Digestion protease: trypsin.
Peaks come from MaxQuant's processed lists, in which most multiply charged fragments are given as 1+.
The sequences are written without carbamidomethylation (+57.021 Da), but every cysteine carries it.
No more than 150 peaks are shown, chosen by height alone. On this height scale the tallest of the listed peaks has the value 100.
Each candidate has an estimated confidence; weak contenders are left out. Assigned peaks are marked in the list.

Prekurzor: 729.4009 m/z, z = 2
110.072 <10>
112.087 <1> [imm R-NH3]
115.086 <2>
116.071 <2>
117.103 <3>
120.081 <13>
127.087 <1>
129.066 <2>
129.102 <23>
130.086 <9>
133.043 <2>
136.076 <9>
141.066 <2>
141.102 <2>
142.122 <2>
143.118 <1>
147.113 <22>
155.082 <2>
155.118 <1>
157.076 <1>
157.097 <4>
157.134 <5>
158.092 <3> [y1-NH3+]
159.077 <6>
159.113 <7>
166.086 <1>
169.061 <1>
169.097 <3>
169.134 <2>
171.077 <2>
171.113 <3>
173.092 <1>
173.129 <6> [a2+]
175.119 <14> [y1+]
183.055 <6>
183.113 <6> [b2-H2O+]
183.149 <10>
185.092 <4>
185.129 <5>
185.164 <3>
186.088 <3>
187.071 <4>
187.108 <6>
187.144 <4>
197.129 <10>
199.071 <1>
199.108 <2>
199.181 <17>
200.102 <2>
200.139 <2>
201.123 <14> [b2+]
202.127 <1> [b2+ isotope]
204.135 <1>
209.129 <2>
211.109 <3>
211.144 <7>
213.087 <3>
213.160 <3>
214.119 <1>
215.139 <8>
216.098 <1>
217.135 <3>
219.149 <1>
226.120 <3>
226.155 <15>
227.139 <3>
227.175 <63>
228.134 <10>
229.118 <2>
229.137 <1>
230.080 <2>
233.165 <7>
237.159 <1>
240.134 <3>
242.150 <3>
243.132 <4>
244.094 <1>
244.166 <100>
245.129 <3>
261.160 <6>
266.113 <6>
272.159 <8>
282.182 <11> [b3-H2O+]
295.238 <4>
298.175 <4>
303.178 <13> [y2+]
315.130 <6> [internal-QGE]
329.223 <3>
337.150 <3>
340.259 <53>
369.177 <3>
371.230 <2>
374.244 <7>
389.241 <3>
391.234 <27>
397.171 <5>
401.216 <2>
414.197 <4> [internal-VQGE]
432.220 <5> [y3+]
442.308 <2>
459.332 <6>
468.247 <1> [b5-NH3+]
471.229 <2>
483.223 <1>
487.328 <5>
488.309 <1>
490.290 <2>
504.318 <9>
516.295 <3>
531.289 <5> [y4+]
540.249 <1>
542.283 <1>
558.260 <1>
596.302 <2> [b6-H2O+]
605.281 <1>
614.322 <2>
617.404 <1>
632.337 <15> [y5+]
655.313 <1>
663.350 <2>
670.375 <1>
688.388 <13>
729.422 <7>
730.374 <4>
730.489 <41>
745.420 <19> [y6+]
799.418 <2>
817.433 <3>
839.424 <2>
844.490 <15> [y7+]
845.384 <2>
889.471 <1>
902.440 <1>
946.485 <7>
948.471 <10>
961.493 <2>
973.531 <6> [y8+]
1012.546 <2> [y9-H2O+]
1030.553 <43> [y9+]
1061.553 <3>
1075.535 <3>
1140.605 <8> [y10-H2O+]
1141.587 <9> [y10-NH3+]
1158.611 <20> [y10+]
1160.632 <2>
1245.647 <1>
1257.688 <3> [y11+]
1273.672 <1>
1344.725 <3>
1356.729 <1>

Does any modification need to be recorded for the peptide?
No modifications to list.

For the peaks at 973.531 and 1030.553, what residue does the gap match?
Observed difference: 57.022. Matching residue: glycine (G). Residue mass: 57.021.

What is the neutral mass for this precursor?
1456.787 Da, calculated as (m/z − 1.00728) × 2.

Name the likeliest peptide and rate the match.
ISVQGEVLTVEQR
Confidence in the match: 99%

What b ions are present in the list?
b2.